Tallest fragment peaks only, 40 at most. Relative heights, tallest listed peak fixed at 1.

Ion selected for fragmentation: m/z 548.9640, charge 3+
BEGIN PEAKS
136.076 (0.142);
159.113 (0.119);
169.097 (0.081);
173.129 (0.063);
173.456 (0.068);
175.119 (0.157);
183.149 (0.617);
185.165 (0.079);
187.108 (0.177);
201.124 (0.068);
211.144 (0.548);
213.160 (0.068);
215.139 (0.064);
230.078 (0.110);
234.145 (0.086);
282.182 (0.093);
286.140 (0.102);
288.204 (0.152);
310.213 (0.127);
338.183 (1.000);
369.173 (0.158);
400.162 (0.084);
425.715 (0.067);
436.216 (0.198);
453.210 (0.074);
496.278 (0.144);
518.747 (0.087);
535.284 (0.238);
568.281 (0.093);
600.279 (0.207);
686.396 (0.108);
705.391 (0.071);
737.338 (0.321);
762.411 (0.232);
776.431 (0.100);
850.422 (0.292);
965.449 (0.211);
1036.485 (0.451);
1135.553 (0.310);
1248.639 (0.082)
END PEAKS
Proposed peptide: VSLPLVADIHFDYR
Assignment confidence: near certain, 99%
Modified residues: none | Calculated mass: 1643.8671 Da | Precursor mass error: +1.8 ppm | Explained intensity: 81% | From protein: 4-hydroxy-3-methylbut-2-en-1-yl diphosphate synthase (flavodoxin) (ispG, Q8RG40) | Organism: Fusobacterium nucleatum | Residues the ladder does not order: V1-S2, L3-P4
Peak assignments:
BEGIN PEAKS
136.076 (0.142) "Y immonium";
159.113 (0.119) "a2";
169.097 (0.081) "b2-H2O";
173.129 (0.063) "SL-CO internal";
173.456 (0.068) "?";
175.119 (0.157) "y1";
183.149 (0.617) "LP-CO internal";
185.165 (0.079) "LV-CO internal";
187.108 (0.177) "b2";
201.124 (0.068) "SL internal";
211.144 (0.548) "LP internal";
213.160 (0.068) "LV internal";
215.139 (0.064) "?";
230.078 (0.110) "?";
234.145 (0.086) "?";
282.182 (0.093) "b3-H2O";
286.140 (0.102) "VAD internal";
288.204 (0.152) "?";
310.213 (0.127) "PLV internal";
338.183 (1.000) "y2";
369.173 (0.158) "y5++";
400.162 (0.084) "HFD internal";
425.715 (0.067) "y6++";
436.216 (0.198) "?";
453.210 (0.074) "y3";
496.278 (0.144) "PLVAD internal";
518.747 (0.087) "y8++";
535.284 (0.238) "?";
568.281 (0.093) "y9++";
600.279 (0.207) "y4";
686.396 (0.108) "?";
705.391 (0.071) "?";
737.338 (0.321) "y5";
762.411 (0.232) "?";
776.431 (0.100) "?";
850.422 (0.292) "y6";
965.449 (0.211) "y7";
1036.485 (0.451) "y8";
1135.553 (0.310) "y9";
1248.639 (0.082) "y10"
END PEAKS

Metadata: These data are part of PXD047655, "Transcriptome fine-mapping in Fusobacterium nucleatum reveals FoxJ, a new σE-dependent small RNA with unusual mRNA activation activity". organism=Fusobacterium nucleatum subsp. nucleatum ATCC 23726. Sample details: strain: ATCC 23726; material: cells; genome: NZ_CP028109.1. Digestion protease: trypsin. MS instrument: Orbitrap Fusion | fragmentation: HCD.